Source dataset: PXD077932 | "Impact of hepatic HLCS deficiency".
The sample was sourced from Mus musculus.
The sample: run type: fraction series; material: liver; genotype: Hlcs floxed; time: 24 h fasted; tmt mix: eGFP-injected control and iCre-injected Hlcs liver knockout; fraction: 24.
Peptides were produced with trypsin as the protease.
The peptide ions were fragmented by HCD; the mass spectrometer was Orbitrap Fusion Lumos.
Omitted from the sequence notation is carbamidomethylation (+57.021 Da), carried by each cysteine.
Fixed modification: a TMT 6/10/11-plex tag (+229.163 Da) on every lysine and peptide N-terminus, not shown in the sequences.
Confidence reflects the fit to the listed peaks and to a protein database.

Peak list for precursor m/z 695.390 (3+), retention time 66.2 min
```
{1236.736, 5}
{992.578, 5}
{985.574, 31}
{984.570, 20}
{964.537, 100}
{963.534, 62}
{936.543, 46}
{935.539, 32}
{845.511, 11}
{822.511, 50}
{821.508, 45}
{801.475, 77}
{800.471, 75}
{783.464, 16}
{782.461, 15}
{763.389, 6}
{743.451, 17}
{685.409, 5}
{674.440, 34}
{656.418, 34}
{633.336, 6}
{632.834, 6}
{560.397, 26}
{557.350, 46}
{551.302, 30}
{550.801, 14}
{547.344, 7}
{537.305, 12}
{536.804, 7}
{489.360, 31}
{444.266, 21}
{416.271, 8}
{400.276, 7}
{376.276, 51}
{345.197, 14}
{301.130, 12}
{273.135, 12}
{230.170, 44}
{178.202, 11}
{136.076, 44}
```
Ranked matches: {"DVLVSGYHYFNALK": "very strong"}
PTMs: only the fixed ones
Share of listed intensity explained: 67%
Backbone bonds with an ion: 13 of 13
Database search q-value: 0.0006
Measured neutral mass: 2083.148 Da
Peak labels: 801.48 [b6+i] | 800.47 [b6] | 963.53 [b7] | 376.28 [y1] | 557.35 [b3] | 821.51 [y5] | 230.17 [whole tag] | 136.08 [imm Y] | 674.44 [y4] | 656.42 [b4] | 935.54 [a7] | 489.36 [y2] | 560.40 [y3] | 444.27 [b2] | 984.57 [y6] | 743.45 [b5] | 782.46 [b6-H2O] | 345.20 [b1] | 550.80 [b8²⁺] | 273.14 [internal-YH-CO] | 301.13 [internal-YH] | 416.27 [a2]